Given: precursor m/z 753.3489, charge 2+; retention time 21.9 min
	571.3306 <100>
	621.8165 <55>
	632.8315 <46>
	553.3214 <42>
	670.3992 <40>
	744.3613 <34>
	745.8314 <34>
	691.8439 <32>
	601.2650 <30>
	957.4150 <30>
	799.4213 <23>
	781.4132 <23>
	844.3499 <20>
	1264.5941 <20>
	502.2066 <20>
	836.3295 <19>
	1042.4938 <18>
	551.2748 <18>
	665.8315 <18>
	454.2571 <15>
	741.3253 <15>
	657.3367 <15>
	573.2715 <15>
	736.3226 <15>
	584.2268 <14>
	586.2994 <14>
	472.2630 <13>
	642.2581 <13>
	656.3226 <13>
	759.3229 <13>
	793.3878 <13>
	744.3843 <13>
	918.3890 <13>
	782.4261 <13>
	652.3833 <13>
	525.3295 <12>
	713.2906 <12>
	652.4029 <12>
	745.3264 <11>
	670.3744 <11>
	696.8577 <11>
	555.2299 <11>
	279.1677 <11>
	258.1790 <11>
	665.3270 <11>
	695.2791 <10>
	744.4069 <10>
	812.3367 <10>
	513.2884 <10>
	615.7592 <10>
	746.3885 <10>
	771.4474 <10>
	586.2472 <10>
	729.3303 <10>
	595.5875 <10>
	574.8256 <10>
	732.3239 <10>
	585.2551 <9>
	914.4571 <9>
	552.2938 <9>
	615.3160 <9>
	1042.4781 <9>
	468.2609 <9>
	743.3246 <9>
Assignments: 836.3295 [y8], 571.3306 [b6], 670.3744 [b7], 799.4213 [b8], 1042.4938 [b10], 918.3890 [y9-NH3], 652.3833 [b7-H2O], 781.4132 [b8-H2O], 744.3613 [parent-H2O^2+], 782.4261 [b8-H2O iso1]
Leading candidate: VASVDVVENEEASAS [0.90]
Mods: none; Chemical formula: C61H100N16O28; Cleavages seen: 4 of 14; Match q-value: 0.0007; From protein: Dihydropteridine reductase (QDPR, P09417); Neutral mass: 1504.683 Da; Specificity: one end was not made by the enzyme; Residues whose order the peaks leave open: V1-V6, N9-E10, E11-S15

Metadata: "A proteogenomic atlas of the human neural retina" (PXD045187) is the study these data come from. Species: Homo sapiens. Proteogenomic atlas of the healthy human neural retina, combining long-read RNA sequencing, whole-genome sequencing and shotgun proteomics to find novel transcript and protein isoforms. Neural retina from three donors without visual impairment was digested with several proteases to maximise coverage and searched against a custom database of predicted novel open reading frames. Sample details: material: neural retina; clinical group: healthy (no visual impairment). Digested with chymotrypsin. Spectra from timsTOF Pro 2.